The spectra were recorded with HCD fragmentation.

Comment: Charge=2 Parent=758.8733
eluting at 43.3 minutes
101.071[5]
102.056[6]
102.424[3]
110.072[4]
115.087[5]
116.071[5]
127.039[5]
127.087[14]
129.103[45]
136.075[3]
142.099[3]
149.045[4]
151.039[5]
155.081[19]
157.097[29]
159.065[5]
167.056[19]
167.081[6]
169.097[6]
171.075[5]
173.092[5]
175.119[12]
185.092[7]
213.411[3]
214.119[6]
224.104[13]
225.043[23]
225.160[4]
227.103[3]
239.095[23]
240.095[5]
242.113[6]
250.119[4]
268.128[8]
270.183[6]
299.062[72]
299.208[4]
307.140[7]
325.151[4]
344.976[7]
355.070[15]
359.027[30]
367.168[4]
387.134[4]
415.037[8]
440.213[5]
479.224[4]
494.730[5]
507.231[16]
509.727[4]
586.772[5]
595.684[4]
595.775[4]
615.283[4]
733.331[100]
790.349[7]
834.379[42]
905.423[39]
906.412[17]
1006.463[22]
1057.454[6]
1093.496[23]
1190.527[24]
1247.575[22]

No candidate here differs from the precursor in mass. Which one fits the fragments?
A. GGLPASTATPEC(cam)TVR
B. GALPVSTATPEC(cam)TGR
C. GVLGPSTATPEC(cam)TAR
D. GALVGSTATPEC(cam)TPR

C; GVLGPSTATPEC(cam)TAR.

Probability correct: 0.99
Fragment assignments: 175.119 -> y1, 507.231 -> y4, 733.331 -> y6, 834.379 -> y7, 905.423 -> y8, 1006.463 -> y9, 1093.496 -> y10, 1190.527 -> y11, 595.775 -> y11^2+, 1247.575 -> y12, 157.097 -> b2, 270.183 -> b3, 494.730 -> y9-H2O^2+, 586.772 -> y11-H2O^2+, 615.283 -> y12-H2O^2+, 129.103 -> a2, 127.087 -> int. GP-CO, 155.081 -> int. GP, 167.081 -> int. PS-H2O, 173.092 -> int. TA, 185.092 -> int. PS, 224.104 -> int. GPS-H2O, 227.103 -> int. PE, 242.113 -> int. GPS, 387.134 -> int. PEC(cam), 102.056 -> Imm-E